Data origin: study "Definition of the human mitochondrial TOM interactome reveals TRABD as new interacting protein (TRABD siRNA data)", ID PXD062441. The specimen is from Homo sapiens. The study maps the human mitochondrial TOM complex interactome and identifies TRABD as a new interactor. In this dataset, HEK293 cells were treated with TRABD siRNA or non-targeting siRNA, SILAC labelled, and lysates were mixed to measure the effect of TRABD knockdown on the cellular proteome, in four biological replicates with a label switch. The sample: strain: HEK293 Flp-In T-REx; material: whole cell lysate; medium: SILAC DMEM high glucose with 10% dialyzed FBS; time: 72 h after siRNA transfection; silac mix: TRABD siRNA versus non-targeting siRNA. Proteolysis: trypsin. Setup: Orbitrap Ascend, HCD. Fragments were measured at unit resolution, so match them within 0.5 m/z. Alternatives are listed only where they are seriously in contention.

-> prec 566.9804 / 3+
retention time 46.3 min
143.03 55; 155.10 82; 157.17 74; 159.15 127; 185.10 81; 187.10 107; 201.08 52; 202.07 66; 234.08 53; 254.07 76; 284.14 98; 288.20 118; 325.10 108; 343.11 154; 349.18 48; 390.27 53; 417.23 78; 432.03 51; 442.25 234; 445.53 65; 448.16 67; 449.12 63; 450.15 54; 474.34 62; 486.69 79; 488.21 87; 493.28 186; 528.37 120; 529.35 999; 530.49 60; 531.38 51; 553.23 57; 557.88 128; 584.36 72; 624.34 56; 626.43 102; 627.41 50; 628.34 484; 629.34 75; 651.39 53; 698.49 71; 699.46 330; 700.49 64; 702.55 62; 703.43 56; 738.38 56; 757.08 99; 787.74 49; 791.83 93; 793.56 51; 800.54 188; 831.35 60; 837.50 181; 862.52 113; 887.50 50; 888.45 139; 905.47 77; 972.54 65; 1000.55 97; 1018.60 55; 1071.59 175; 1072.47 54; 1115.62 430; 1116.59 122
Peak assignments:
ion	m/z
y5	529.35
y6	628.34
y11	1115.62
y7	699.46
y4	442.25
y15^2	800.54
b8	837.50
b10	1071.59
y3	343.11
a2	159.15
y11 M+1	1116.59
y8	862.52
y3-18	325.10
b2	187.10
y12^2	626.43
y14^2	757.08
b3-17	284.14
b9	1000.55
y1	185.10
b5	584.36
b4	448.16
y7 M+1	700.49
y5 M+1	530.49
b7	738.38
y10	1018.60
b10 M+1	1072.47
Peptide: VSNFK(+8.01)PGVYAVSVTGR(+10.01)
How sure: almost certain
Other possibilities: none found
PTMs: a heavy SILAC label on K5 and a heavy SILAC label on R16 | Formula: C64[13C]12H121N15[15N]6O22 | Monoisotopic mass: 1697.9220 Da | Bonds covered: 13 of 15 | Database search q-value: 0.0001 | Taxon: Homo sapiens | Neutral mass: 1697.919 Da